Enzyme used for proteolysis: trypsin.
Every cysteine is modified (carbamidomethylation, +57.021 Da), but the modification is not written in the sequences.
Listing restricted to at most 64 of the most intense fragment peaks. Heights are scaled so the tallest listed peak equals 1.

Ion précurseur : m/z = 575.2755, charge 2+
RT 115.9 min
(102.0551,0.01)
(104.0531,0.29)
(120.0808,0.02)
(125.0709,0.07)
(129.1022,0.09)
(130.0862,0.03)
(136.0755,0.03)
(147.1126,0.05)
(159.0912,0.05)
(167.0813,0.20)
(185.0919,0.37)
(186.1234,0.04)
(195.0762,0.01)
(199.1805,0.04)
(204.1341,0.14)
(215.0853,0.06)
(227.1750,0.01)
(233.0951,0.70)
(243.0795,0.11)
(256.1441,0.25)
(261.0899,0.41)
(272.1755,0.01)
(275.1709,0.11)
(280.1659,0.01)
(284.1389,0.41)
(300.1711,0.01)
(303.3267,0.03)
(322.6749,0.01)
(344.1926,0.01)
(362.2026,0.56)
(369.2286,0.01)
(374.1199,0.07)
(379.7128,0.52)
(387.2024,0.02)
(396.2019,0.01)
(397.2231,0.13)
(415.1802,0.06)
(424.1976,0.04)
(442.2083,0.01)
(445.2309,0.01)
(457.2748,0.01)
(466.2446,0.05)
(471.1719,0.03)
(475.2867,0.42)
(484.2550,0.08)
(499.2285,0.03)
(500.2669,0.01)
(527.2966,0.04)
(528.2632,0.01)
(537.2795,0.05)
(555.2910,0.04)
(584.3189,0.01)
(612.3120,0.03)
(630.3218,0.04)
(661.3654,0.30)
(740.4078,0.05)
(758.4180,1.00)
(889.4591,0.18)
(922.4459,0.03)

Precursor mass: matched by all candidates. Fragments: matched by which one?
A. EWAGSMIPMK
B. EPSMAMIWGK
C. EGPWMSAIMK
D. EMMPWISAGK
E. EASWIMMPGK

Answer D: EMMPWISAGK. For the b and y ions, the match counts are 1 for A, 2 for B, 1 for C, 11 for D and 2 for E.

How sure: secure, 99%
Explained peaks: 102.0551 = a1 | 104.0531 = M immonium | 129.1022 = y1-H2O | 130.0862 = y1-NH3 | 147.1126 = y1 | 159.0912 = W immonium | 186.1234 = y2-H2O | 204.1341 = y2 | 233.0951 = a2 | 243.0795 = b2-H2O | 256.1441 = internal PW-CO | 261.0899 = b2 | 272.1755 = internal WI-CO | 275.1709 = y3 | 284.1389 = internal PW | 300.1711 = internal WI | 322.6749 = y6-NH3^2 | 344.1926 = y4-H2O | 362.2026 = y4 | 374.1199 = b3-H2O | 379.7128 = y7^2 | 387.2024 = internal WIS | 397.2231 = internal PWI | 415.1802 = internal MPW | 445.2309 = y8^2 | 457.2748 = y5-H2O | 471.1719 = b4-H2O | 475.2867 = y5 | 484.2550 = internal PWIS | 528.2632 = internal MPWI | 555.2910 = internal PWISA | 612.3120 = internal PWISAG | 661.3654 = y6 | 740.4078 = y7-H2O | 758.4180 = y7 | 889.4591 = y8